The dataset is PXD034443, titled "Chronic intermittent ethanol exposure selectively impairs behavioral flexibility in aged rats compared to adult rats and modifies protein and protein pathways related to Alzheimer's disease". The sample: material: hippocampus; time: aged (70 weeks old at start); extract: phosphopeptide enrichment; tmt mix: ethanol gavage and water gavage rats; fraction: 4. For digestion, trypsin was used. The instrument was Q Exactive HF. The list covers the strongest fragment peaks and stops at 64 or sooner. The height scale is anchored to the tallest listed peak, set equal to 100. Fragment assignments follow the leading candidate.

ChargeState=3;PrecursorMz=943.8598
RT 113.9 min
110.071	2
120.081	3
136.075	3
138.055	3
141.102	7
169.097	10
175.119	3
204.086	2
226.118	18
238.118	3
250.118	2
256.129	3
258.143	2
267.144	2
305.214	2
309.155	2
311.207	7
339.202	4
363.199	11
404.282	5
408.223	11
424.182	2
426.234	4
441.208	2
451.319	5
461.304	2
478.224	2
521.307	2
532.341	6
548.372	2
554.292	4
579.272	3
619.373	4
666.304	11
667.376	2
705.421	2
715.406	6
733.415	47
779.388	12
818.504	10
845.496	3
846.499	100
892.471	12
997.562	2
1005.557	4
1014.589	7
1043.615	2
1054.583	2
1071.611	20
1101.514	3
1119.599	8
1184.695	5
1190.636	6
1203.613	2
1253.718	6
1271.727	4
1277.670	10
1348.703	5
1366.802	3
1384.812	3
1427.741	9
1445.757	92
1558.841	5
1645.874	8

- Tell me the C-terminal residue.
  R, arginine.

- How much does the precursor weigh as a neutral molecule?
  A neutral mass of 2828.558 Da follows from (m/z − 1.00728) × 3.

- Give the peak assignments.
    175.119 y1
  363.199 y3
  478.224 y4
  579.272 y5
  666.304 y6
  779.388 y7
  892.471 y8
  1005.557 y9
  1119.599 y10
  1190.636 y11
  1277.670 y12
  1348.703 y13
  1445.757 y14
  1558.841 y15
  1645.874 y16
  404.282 b1
  461.304 b2
  532.341 b3
  619.373 b4
  733.415 b5
  846.499 b6
  1014.589 b8
  1071.611 b9
  1184.695 b10
  1271.727 b11
  1384.812 b12
  1427.741 y14-H2O
  715.406 b5-H2O
  997.562 b8-NH3
  1054.583 b9-NH3
  1253.718 b11-H2O
  1366.802 b12-H2O
  705.421 a5
  818.504 a6
  1043.615 a9
  141.102 internal-PA-CO
  169.097 internal-PA
  226.118 internal-PAG
  238.118 internal-PAS-H2O
  256.129 internal-PAS
  258.143 internal-GIS
  339.202 internal-LPAG
  426.234 internal-PAGIS
  441.208 internal-PASAN
  554.292 internal-PASANL
  305.214 intact tag

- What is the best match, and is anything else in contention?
  (+304.21)-VGASNLPAGISLPASANLLLSTDSTR, 0.99

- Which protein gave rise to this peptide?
  Amino acid transporter heavy chain SLC3A2 (Slc3a2, Q794F9), residues 472 to 497.